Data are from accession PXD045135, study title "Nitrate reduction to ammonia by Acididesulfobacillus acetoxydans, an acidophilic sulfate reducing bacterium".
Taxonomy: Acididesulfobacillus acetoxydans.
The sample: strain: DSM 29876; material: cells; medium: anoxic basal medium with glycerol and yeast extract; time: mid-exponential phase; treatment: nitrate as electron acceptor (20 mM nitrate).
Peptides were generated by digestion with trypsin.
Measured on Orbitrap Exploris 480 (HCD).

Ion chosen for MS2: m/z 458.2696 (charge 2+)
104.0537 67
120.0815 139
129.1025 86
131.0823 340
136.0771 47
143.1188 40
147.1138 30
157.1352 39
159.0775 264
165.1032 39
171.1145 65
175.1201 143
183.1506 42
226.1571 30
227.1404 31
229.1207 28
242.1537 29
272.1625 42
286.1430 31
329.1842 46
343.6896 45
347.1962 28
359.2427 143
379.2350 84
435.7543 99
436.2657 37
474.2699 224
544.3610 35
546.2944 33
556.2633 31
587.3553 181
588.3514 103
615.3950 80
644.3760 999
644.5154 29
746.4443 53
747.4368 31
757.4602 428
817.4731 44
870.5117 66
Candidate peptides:
* SALGLDLAR | very high
PTMs: none; Chemical formula: C39H70N12O13; Monoisotopic mass: 914.5185 Da; Precursor mass error: +6.7 ppm; Matched intensity: 71%; Bonds covered: 6 of 8; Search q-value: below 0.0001; Precursor neutral mass: 914.525 Da; Stretches of unproven order: S1-A2, L7-A8
Marked peaks: a2+ 131.0823, internal LG-CO 143.1188, b2+ 159.0775, internal LG 171.1145, y1+ 175.1201, internal LD 229.1207, internal ALG 242.1537, b3+ 272.1625, internal GLD 286.1430, b4+ 329.1842, y3+ 359.2427, y7++ 379.2350, y4+ 474.2699, y5+ 587.3553, y6+ 644.3760, y7+ 757.4602